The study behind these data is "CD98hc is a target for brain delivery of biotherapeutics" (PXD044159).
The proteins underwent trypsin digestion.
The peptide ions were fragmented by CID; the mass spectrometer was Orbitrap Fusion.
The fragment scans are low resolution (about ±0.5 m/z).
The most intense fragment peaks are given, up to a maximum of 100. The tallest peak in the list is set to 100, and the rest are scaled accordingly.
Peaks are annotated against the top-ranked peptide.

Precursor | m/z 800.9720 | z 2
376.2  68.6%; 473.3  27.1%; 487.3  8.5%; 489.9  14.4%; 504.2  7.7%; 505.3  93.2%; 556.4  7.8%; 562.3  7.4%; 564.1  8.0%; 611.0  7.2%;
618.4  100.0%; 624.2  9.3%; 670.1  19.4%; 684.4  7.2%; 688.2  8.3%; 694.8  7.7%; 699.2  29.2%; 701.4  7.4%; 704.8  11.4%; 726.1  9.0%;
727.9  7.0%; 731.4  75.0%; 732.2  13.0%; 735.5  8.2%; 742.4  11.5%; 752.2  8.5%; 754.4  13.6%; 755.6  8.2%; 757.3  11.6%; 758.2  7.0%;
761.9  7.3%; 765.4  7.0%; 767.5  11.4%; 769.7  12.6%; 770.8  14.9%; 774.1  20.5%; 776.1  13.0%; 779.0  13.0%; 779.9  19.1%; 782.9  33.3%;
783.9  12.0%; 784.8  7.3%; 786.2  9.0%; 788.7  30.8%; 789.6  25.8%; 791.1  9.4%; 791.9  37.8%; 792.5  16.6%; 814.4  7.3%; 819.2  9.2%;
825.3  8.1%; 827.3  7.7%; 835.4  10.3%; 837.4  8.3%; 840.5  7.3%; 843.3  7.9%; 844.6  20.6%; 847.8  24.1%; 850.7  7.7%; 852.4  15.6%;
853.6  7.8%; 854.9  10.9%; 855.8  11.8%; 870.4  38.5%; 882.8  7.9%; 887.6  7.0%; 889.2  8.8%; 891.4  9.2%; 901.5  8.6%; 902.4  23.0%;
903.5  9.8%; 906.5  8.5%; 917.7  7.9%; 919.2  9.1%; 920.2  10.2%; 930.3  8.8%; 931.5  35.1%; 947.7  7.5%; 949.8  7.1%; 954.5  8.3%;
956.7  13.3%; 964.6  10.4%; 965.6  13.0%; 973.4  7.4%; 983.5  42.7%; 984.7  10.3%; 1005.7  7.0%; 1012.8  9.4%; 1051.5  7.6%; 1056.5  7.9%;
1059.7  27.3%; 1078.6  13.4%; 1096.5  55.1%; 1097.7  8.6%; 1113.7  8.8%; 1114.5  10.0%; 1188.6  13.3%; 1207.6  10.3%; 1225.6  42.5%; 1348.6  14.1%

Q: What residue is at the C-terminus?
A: It is lysine (K).

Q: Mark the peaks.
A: y1 +K(+229.16) at 376.2; y2 +E at 505.3; y3 +L at 618.4; y4 +L at 731.4; y5 +L at 844.6; y6 +S at 931.5; y7 +Q at 1059.7; y8 +E at 1188.6; b7 at 757.3; b8 +L at 870.4; b9 +L at 983.5; b10 +L at 1096.5; b11 +E at 1225.6; y2-H2O at 487.3; b8-H2O at 852.4; b10-H2O at 1078.6; b11-H2O at 1207.6; precursor-H2O++ at 791.9; y4 isotope at 732.2; b7 isotope at 758.2; b8-H2O isotope at 853.6; b9 isotope at 984.7; b10 isotope at 1097.7

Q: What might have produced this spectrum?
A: IGELEQSLLLEK(+229.16), probability 0.99

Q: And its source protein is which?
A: CAP-Gly domain-containing linker protein 2 (CLIP2, Q9UDT6), residues 470 to 481.